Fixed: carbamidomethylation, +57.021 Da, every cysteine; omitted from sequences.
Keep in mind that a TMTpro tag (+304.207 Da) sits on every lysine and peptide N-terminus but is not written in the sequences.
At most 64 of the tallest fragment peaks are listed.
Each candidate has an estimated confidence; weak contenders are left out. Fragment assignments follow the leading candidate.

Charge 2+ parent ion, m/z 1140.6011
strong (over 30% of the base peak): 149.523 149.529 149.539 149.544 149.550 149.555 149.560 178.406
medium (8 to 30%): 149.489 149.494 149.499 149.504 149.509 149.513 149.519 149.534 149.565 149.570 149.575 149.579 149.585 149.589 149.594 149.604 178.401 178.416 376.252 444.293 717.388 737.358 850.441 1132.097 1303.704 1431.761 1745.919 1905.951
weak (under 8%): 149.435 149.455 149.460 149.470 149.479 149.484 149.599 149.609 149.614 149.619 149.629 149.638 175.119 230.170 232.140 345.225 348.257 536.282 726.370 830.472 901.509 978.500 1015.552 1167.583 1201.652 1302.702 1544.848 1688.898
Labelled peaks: 175.12 [y1+]; 232.14 [y2+]; 345.23 [y3+]; 348.26 [a1+]; 376.25 [b1+]; 444.29 [y4+]; 536.28 [b2+]; 717.39 [y7+]; 737.36 [b5+]; 830.47 [y8+]; 850.44 [b6+]; 901.51 [y9+]; 978.50 [b7+]; 1015.55 [y10+]; 1132.10 [prec-NH3++]; 1201.65 [y12+]; 1302.70 [y13+]
What it could be:
1) ACGGSIQTSVNALSADVLGR [0.99]
PTMs: only the fixed ones
Calculated monoisotopic mass: 2279.1864 Da
Precursor mass error: +0.5 ppm
Intensity explained: 16%
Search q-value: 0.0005
Protein's organism: Homo sapiens
Cleavage: one end was not made by the enzyme

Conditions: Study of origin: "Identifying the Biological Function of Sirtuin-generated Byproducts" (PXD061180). The sample was taken from Homo sapiens. Recorded for this sample: strain: HCT116; material: cell lysate; extract: soluble fraction after 48-58 °C heat gradient; multiplexed treatments: water control, O-acetyl-ADP-ribose, ADP-ribose, nicotinamide, NAD, AMP (1 mM each). Enzyme used for proteolysis: trypsin. Measured on Orbitrap Fusion Lumos (HCD).